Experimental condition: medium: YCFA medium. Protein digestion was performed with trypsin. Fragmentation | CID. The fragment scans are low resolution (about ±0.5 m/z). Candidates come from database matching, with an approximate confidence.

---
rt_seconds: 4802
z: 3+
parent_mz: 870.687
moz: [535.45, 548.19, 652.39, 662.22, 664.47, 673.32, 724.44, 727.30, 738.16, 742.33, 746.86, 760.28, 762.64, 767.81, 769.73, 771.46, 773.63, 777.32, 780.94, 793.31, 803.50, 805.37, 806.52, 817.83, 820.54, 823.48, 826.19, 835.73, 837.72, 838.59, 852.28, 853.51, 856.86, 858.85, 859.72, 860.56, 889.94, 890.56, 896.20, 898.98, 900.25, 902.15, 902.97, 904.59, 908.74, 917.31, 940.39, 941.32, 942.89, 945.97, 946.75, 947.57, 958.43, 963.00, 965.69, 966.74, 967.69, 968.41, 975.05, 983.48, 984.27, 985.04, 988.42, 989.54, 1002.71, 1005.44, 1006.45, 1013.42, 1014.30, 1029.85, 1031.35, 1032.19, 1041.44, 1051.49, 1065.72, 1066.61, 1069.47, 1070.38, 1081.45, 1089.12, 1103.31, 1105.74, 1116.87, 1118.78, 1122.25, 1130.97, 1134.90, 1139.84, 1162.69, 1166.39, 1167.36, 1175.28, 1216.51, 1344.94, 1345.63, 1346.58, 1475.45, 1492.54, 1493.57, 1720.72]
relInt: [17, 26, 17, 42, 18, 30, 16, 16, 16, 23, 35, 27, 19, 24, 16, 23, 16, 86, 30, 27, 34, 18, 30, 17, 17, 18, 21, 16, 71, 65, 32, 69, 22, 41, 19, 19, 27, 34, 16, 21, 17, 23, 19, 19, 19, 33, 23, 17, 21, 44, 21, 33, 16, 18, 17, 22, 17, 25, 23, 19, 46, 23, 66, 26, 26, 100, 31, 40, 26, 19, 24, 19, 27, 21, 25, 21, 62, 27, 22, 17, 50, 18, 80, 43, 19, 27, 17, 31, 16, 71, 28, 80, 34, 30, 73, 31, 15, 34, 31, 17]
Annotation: 548.19 y5, 662.22 y6, 777.32 y7, 890.56 y8, 1005.44 y9, 1118.78 y10, 771.46 y13^2+, 1139.84 y19^2+, 1175.28 y20^2+, 793.31 b7, 940.39 b8, 1069.47 b9, 1216.51 b10, 1345.63 b11, 673.32 b11^2+, 1492.54 b12, 746.86 b12^2+, 803.50 b13^2+, 1720.72 b14, 917.31 b15^2+, 975.05 b16^2+, 1051.49 b9-H2O, 664.47 b11-H2O^2+, 941.32 b8 iso1, 1006.45 y9 iso1, 1070.38 b9 iso1, 1346.58 b11 iso1, 1493.57 b12 iso1
Ranking:
* NFADDDDFEFEFLDLDNDNDGK (prob. 99%)
Mods: none
Formula: C113H152N26O46
Calculated mass: 2609.0354 Da
Explained intensity: 36%
Bonds covered: 13 of 21
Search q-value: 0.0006
Species: Butyrivibrio fibrisolvens